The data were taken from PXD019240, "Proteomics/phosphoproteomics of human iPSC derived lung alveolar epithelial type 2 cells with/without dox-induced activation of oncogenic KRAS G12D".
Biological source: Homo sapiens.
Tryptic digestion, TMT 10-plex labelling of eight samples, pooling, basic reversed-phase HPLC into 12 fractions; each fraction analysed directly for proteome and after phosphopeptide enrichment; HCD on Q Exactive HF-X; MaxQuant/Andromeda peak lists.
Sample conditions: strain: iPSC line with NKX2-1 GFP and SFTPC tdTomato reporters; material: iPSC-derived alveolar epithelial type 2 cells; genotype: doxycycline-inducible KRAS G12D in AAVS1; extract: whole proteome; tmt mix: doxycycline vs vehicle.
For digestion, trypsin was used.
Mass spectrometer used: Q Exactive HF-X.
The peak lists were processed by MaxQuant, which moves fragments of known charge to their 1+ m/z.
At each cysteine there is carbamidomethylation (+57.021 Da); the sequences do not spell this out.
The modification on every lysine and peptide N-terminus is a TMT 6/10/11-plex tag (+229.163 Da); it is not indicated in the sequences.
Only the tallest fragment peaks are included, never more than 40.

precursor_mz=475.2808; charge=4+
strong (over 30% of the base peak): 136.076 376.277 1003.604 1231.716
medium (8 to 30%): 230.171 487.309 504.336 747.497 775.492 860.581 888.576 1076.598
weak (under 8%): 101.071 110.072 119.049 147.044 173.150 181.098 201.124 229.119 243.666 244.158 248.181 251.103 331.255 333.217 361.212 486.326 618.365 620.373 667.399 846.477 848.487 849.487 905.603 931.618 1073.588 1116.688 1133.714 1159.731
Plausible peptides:
1. MGKIDIDYQK: high, 99%
Mods: only the fixed ones
Elemental formula: C77[13C]12H147N16[15N]3O23S
Mass error: -0.6 ppm
Matched intensity: 86%
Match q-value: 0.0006
Taxon: Homo sapiens
Residues whose order the peaks leave open: G2-K3
Matched peaks:
ion	m/z
Imm-Q	101.07
Imm-Y	136.08
int. ID-CO	201.12
int. ID	229.12
intact tag	230.17
y2-NH3²⁺	244.16
a1	333.22
b1	361.21
y1	376.28
y2-H2O	486.33
y2-NH3	487.31
y2	504.34
y3	667.40
a3	747.50
b3	775.49
a4	860.58
b4	888.58
b5	1003.60
b6	1116.69
b7	1231.72